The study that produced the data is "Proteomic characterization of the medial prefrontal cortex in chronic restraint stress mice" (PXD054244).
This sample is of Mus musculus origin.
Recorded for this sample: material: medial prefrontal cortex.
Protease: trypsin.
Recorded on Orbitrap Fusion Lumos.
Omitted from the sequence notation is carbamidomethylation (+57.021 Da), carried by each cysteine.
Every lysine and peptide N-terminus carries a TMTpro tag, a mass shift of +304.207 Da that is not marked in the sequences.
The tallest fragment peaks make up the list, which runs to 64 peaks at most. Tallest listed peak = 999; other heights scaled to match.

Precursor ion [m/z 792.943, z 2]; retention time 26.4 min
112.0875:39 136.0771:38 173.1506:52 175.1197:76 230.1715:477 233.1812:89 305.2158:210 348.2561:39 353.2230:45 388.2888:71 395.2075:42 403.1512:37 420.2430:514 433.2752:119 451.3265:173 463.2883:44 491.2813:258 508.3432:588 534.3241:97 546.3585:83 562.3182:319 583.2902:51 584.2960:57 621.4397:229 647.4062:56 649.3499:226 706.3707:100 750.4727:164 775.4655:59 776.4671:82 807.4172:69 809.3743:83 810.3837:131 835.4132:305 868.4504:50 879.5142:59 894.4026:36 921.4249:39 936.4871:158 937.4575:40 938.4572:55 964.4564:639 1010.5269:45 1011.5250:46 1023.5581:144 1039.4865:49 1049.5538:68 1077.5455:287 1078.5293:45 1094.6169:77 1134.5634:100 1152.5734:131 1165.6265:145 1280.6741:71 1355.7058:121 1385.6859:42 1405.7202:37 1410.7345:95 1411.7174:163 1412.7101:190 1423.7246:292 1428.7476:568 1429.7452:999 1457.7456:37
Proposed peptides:
1. DAASGEEIGK (secure)
Modified residues: only the fixed ones | Calculated mass: 1583.8652 Da | Matched intensity: 45% | Bond coverage: 9 of 9 | Measured neutral mass: 1583.871 Da | Order taken from the database: none
Peak identities:
cleaved tag 305.2158
b1 420.2430
y1 451.3265
a2 463.2883
b2 491.2813
y2 508.3432
a3 534.3241
b3 562.3182
b4 649.3499
b5 706.3707
y4 750.4727
a6 807.4172
b6 835.4132
y5 879.5142
b7 964.4564
y7 1023.5581
a8 1049.5538
b8 1077.5455
y8 1094.6169
b9 1134.5634